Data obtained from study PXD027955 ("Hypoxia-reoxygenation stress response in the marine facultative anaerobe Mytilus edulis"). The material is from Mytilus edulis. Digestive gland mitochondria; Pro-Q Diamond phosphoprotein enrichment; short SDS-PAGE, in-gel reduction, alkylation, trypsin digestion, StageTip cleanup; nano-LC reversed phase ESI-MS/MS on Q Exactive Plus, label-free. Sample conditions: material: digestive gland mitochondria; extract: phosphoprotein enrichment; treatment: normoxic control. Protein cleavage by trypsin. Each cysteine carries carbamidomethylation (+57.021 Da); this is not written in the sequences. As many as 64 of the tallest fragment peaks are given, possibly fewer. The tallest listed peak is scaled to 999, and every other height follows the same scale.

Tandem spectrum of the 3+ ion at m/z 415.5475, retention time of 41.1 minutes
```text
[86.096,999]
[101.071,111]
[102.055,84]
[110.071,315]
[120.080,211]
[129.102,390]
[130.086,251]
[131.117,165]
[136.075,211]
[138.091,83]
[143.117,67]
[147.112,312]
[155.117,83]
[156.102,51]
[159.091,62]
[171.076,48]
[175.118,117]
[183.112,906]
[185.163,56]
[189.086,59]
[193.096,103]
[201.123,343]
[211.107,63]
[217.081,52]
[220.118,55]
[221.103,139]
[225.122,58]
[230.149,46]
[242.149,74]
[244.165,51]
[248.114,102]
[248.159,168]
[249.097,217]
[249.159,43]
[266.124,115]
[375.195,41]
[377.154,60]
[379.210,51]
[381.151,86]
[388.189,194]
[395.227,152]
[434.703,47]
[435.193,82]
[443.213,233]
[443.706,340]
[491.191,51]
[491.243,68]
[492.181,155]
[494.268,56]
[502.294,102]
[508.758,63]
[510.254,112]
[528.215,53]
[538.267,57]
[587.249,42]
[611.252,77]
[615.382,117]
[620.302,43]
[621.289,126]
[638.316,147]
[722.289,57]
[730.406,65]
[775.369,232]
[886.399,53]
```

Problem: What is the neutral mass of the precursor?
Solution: In daltons, 1243.621, from (m/z − 1.00728) × 3.

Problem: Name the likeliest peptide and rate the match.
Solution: EVLQHQDFTK, 99%

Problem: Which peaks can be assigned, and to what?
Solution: imm. L/I at 86.096, imm. Q at 101.071, a1 at 102.055, imm. H at 110.071, imm. F at 120.080, y1-18 at 129.102, y1-17 at 130.086, y1 at 147.112, a2 at 201.123, b2-18 at 211.107, y2-18 at 230.149, internal LQ at 242.149, y2 at 248.159, internal QH at 266.124, internal LQH at 379.210, internal HQD at 381.151, y6^2+ at 388.189, y3 at 395.227, y7-18^2+ at 443.213, y7-17^2+ at 443.706, y8^2+ at 508.758, y4 at 510.254, internal HQDF at 528.215, y5-18 at 620.302, y5-17 at 621.289, y5 at 638.316, y6 at 775.369, y7-17 at 886.399